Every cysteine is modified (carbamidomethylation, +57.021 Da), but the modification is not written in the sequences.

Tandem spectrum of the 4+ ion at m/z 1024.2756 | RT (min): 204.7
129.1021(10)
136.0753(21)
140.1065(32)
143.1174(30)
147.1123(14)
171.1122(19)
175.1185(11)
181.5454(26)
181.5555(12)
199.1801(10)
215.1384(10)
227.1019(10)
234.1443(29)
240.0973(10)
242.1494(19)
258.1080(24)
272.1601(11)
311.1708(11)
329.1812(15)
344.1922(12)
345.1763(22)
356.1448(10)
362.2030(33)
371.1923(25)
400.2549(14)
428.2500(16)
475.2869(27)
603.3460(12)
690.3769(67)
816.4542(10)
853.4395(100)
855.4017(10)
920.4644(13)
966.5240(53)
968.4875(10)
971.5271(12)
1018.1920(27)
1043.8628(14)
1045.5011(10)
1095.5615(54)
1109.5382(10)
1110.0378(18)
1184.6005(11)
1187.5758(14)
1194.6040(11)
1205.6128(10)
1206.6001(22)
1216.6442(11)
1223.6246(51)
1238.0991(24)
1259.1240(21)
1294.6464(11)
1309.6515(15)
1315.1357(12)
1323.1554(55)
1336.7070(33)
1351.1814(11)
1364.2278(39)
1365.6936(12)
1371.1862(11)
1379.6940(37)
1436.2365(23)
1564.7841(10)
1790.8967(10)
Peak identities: 147.1123 = y1; 234.1443 = y2; 362.2030 = y3; 475.2869 = y4; 603.3460 = y5; 690.3769 = y6; 853.4395 = y7; 966.5240 = y8; 1095.5615 = y9; 1223.6246 = y10; 1336.7070 = y11; 171.1122 = b2; 272.1601 = b3; 329.1812 = b4; 428.2500 = b5; 1790.8967 = b16; 1194.6040 = b21++; 1259.1240 = b22++; 1323.1554 = b23++; 1379.6940 = b24++; 1436.2365 = b25++; 1564.7841 = b27++; 129.1021 = y1-H2O; 344.1922 = y3-H2O; 345.1763 = y3-NH3; 1205.6128 = y10-H2O; 1206.6001 = y10-NH3; 311.1708 = b4-H2O; 1371.1862 = b24-NH3++; 143.1174 = a2; 400.2549 = a5; 215.1384 = internal IT; 240.0973 = internal EQ-H2O; 242.1494 = internal QI; 258.1080 = internal EQ; 371.1923 = internal EQI; 136.0753 = immonium Y
Candidate peptides: {"GITGVEDK[Propionyl]ESWHGKPLPK[Propionyl]NMAEQIIQEIYSQIQSK": "possible, 55%", "GITGVEDKESWHGK[Propionyl]PLPK[Propionyl]NMAEQIIQEIYSQIQSK": "unlikely, 25%", "GITGVEDK[Propionyl]ESWHGK[Propionyl]PLPKNMAEQIIQEIYSQIQSK": "unlikely, 10%"}
The fragments leave the site open.
Protein match: Transketolase (TKT, P29401)
Residues: 247-281

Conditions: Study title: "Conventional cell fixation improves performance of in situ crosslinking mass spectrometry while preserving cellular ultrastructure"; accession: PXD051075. Species in the dataset: Escherichia coli and Homo sapiens. Experimental condition: strain: A549; material: cells; treatment: 4% formaldehyde fixation; dose: 1 mM labeling reagent; time: 30 min labeling; medium: Ham's F-12K with 10% FBS. Peptides were produced with trypsin as the protease. Acquired on Orbitrap Eclipse with HCD.